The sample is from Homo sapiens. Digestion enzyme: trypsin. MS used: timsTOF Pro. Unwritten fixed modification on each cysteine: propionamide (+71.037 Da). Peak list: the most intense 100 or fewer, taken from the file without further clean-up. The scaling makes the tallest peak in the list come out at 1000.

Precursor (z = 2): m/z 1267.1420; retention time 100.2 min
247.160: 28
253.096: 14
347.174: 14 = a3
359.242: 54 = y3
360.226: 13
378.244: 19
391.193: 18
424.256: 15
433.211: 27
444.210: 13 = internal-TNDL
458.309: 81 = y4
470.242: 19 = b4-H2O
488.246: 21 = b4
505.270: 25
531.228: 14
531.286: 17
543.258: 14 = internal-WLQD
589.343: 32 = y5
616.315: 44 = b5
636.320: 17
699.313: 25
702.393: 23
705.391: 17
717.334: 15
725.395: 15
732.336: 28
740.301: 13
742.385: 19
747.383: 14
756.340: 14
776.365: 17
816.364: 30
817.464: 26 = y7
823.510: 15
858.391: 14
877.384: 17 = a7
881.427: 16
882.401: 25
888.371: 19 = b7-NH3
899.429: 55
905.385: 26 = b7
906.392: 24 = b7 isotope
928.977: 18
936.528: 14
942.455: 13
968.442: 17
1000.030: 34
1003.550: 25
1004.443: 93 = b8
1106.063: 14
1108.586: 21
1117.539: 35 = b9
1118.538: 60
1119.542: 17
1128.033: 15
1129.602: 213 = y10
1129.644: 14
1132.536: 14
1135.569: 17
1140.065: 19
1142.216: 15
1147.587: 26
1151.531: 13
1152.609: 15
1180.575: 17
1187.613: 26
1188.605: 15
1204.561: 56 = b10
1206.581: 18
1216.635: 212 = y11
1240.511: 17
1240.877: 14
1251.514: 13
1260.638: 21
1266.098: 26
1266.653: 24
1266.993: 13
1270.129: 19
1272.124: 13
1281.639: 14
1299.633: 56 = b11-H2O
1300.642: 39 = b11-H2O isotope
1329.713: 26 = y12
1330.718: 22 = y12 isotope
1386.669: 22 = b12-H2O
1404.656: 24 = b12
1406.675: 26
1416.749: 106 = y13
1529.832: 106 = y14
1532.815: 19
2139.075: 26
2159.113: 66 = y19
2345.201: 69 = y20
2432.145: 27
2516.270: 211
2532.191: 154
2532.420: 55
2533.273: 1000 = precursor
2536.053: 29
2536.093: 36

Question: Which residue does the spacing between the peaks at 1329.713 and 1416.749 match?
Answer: A difference of 87.036 is observed; it matches serine (S), residue mass 87.032.

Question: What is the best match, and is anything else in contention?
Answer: {"TSWLQDCVLSLSPTNDLMVIAR": 0.99}